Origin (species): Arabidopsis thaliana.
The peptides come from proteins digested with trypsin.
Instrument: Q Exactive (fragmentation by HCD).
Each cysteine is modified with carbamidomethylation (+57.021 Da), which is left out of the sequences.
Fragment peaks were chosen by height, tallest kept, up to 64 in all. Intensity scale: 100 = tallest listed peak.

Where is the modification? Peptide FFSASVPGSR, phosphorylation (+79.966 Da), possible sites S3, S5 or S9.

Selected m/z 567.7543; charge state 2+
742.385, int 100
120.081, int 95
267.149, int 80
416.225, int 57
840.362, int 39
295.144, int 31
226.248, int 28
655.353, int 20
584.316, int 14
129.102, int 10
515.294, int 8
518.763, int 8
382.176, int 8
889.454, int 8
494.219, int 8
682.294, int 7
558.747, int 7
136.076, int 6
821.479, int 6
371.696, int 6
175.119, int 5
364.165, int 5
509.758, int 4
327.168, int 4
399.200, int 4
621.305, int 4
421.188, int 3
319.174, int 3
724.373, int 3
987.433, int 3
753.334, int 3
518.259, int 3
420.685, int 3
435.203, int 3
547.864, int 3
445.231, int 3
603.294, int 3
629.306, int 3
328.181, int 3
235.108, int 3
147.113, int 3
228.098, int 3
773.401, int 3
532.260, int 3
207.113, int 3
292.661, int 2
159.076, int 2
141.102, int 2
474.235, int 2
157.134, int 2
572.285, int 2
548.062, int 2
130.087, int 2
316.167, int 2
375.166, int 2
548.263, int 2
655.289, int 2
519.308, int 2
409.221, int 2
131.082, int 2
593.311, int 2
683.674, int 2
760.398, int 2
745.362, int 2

Agreement with b3 at 382.176, y6 at 682.294 and y7 at 753.334 is found for S5 but not for S3. The modification must be on S5, not on S9, to fit y3 at 319.174, y4 at 416.225 and y5 at 515.294. The location is S5: FFSAS(+79.97)VPGSR.

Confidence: confident
Ion assignments: 120.081 Imm-F; 131.082 int. SA-CO; 159.076 int. SA; 175.119 y1; 207.113 int. FS-CO; 235.108 int. FS; 267.149 a2; 292.661 y6-H3PO4++; 295.144 b2; 319.174 y3; 328.181 y7-H3PO4++; 364.165 b3-H2O; 371.696 y8-H3PO4++; 382.176 b3; 399.200 y4-NH3; 416.225 y4; 420.685 y8++; 435.203 b4-H2O; 445.231 y9-H3PO4++; 494.219 y9++; 515.294 y5; 518.763 prec-H3PO4++; 558.747 prec-H2O++; 584.316 y6-H3PO4; 621.305 b6-H3PO4; 655.353 y7-H3PO4; 682.294 y6; 742.385 y8-H3PO4; 753.334 y7; 840.362 y8; 889.454 y9-H3PO4; 987.433 y9